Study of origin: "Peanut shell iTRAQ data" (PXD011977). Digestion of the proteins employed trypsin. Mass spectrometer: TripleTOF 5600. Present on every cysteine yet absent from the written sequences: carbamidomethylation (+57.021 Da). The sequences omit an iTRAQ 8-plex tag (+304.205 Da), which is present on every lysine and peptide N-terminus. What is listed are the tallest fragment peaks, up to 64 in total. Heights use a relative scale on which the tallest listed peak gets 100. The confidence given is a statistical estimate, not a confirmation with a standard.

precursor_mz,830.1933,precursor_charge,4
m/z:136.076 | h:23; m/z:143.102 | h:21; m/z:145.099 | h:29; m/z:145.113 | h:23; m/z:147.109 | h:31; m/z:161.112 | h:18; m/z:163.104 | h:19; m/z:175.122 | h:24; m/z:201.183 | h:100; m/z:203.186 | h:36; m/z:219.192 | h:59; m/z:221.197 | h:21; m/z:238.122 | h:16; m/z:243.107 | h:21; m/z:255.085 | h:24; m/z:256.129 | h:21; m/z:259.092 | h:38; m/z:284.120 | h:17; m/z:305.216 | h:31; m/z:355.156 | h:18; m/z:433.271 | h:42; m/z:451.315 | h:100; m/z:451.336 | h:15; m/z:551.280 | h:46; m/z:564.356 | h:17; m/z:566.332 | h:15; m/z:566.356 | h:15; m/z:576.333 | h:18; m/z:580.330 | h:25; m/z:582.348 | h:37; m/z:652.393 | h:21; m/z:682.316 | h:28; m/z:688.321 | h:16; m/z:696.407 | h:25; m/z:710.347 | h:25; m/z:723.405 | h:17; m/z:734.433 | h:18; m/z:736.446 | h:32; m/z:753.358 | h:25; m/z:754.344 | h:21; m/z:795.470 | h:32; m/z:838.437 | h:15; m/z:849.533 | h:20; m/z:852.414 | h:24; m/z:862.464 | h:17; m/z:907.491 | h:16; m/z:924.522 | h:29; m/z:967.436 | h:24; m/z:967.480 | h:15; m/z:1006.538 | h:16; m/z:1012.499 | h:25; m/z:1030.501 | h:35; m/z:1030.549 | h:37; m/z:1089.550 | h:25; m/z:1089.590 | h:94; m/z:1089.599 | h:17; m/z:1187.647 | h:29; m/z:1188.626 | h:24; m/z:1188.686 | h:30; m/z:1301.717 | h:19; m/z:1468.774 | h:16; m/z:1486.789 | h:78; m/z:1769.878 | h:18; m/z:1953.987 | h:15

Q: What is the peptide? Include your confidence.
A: MDMAVDSKPGEALNQVVEVNMK
Assignment confidence: 0.99

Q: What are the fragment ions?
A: PGE internal at 284.12, PGEA internal at 355.16, y1 at 451.32, b2 at 551.28, y2 at 582.35, b3 at 682.32, y3 at 696.41, VDSK internal at 734.43, b4 at 753.36, y4 at 795.47, b5 at 852.41, y5-NH3 at 907.49, y5 at 924.52, b6 at 967.44, y6-NH3 at 1006.54, b15-H2O++ at 1089.55, b17-H2O++ at 1188.63, b8-H2O at 1468.77, b8 at 1486.79, b11 at 1769.88, b13 at 1953.99

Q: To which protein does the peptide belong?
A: Amine oxidase (Ahy_B03g068718, A0A445AAM6), residues 564 to 585.

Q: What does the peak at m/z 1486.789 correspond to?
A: The signal at m/z 1486.789 is annotated b8: the first 8 residues (MDMAVDSK), charge 1+.

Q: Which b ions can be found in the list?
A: b2, b3, b4, b5, b6, b8, b11 and b13.

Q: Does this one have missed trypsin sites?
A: It has none.